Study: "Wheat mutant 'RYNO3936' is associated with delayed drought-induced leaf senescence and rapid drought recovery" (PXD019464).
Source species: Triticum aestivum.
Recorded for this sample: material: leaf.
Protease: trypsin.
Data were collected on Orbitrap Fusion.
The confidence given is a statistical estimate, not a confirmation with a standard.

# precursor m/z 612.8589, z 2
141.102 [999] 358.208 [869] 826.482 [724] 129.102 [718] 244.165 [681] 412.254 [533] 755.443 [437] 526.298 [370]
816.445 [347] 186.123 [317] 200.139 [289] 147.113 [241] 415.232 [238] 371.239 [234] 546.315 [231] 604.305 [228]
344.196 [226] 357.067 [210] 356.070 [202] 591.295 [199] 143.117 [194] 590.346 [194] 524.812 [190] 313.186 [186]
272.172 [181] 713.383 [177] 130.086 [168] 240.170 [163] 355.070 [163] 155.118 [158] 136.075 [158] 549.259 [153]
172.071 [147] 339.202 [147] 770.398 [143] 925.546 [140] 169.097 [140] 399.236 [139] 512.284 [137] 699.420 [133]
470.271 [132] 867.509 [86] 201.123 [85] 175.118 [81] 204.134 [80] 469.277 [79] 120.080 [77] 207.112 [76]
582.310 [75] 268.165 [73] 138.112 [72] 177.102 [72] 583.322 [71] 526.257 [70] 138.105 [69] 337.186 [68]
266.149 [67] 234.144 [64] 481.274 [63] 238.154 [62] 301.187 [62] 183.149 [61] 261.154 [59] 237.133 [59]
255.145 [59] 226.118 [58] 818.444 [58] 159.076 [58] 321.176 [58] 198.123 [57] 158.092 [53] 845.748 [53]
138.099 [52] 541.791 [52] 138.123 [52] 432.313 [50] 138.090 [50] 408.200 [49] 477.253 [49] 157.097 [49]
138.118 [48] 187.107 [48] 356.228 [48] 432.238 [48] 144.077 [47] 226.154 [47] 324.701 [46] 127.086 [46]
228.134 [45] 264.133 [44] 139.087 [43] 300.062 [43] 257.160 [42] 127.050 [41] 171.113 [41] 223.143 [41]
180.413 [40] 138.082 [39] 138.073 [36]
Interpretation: (+57.02)-LANAVGVTLGPR [0.20]; else VTREPGPVKGGK [0.05]
The fragments do not clearly separate these candidates.
Precursor neutral mass: 1223.703 Da
Marked peaks (best match): 143.117 (a1) | 158.092 (y1-NH3) | 171.113 (b1) | 175.118 (y1) | 255.145 (y2-NH3) | 272.172 (y2) | 313.186 (y6-NH3++) | 526.298 (b5) | 583.322 (b6) | 699.420 (y7)